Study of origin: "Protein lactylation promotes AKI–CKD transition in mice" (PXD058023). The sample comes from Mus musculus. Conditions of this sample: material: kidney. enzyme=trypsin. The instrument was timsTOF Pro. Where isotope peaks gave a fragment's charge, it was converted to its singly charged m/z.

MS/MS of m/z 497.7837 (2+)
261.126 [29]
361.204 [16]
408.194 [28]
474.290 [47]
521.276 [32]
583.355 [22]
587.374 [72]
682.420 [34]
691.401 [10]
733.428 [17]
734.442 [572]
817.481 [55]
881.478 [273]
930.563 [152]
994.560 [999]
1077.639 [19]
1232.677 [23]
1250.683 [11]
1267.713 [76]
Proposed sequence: IM[+15.9949]FLLVDK
Estimated confidence: 99%
Modified residues: oxidation on M2
Elemental formula: C47H79N9O12S
Intensity explained: 86%
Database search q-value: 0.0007
Source protein: Na(+)/H(+) exchange regulatory cofactor NHE-RF3 (Pdzk1, Q9JIL4)
Position in protein: 207-214
Species: Mus musculus
Ions assigned:
b2 261.126
y3 361.204
b3 408.194
y4 474.290
b4 521.276
y5 587.374
b6 733.428
y6 734.442
y7-CH4SO 817.481
y7 881.478
prec 994.560